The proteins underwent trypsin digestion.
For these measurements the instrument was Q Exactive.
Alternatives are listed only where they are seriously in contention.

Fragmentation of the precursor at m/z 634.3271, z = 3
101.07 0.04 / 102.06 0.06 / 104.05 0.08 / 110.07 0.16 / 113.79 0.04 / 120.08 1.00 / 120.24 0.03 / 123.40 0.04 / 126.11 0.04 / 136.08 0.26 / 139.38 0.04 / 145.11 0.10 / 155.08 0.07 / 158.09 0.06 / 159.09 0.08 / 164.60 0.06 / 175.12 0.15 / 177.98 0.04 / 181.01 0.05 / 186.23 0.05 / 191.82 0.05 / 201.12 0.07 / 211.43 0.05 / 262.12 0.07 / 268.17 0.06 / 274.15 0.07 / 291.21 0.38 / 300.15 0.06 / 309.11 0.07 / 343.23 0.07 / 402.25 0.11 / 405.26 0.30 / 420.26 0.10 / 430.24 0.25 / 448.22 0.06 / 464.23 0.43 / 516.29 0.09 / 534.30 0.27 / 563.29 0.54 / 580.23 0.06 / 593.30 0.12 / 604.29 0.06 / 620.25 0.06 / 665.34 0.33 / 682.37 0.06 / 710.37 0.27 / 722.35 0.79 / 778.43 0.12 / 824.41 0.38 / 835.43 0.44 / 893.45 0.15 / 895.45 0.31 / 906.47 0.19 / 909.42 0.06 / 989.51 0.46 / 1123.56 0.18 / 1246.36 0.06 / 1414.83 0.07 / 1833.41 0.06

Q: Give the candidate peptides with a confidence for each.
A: (+144.10)-GFDVFNALDLMENK(+144.10)
Estimated probability: 0.99

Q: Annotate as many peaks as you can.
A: {"y1 +K(+144.10)": 291.21, "y2 +N": 405.26, "y3 +E": 534.30, "y4 +M": 665.34, "y5 +L": 778.43, "y6 +D": 893.45, "b3 +(+144.10)-GFD": 464.23, "b4 +V": 563.29, "b5 +F": 710.37, "b6 +N": 824.41, "b7 +A": 895.45, "b9 +LD": 1123.56, "y3-H2O": 516.29, "y7-NH3": 989.51, "a5": 682.37, "int(FN)": 262.12, "int(ALD)": 300.15, "immonium E": 102.06, "immonium M": 104.05, "immonium F": 120.08, "whole tag": 145.11}

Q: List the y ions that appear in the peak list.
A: y1, y2, y3, y4, y5 and y6.

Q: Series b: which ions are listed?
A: b3, b4, b5, b6, b7 and b9.

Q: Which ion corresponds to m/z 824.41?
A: m/z 824.41 = b6; the first 6 residues (GFDVFN), charge 1+.

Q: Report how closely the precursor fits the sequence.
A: We calculate m/z 634.3287, so the error is -2.6 ppm.